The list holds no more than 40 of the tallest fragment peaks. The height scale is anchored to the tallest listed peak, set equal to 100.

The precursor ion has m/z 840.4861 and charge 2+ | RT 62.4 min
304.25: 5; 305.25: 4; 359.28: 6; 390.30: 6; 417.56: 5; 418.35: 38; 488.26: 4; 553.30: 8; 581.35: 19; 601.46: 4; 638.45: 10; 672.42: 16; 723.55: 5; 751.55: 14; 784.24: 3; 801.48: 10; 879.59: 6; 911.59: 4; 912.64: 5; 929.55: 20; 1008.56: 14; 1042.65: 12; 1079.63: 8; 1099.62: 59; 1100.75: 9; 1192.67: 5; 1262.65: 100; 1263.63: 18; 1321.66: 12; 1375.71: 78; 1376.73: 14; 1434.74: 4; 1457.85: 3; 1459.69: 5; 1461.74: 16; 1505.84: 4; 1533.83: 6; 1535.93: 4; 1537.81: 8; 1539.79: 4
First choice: [iTRAQ8plex]-LYGLQEALEIAR, probability 99%
Modifications: an iTRAQ 8-plex tag on the N-terminus
Elemental formula: C69[13C]7H126N19[15N]O22
Monoisotopic mass: 1678.9561 Da
Mass error: +0.9 ppm
Backbone bonds with an ion: 11 of 11
Neutral mass: 1678.958 Da
Assigned peaks:
| m/z | ion |
|---|---|
| 1262.65 | y11 |
| 1099.62 | y10 |
| 418.35 | b1 |
| 929.55 | y8 |
| 581.35 | b2 |
| 1263.63 | y11 M+1 |
| 672.42 | y6 |
| 1008.56 | b6 |
| 751.55 | b4 |
| 1042.65 | y9 |
| 1321.66 | b9 |
| 638.45 | b3 |
| 801.48 | y7 |
| 1100.75 | y10 M+1 |
| 1079.63 | b7 |
| 553.30 | a2 |
| 359.28 | y3 |
| 879.59 | b5 |
| 390.30 | a1 |
| 912.64 | y8-NH3 |
| 723.55 | a4 |
| 1192.67 | b8 |
| 601.46 | y5 |
| 1434.74 | b10 |
| 911.59 | y8-H2O |
| 1505.84 | b11 |
| 488.26 | y4 |

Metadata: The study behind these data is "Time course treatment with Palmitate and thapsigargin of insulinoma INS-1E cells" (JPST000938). Source organism: Rattus rattus. Recorded for this sample: material: INS-1E insulinoma cells; strain: INS-1E. enzyme=trypsin. Precursors were fragmented using CID; instrument: LTQ Orbitrap Velos. Fragment tolerance: 0.5 m/z.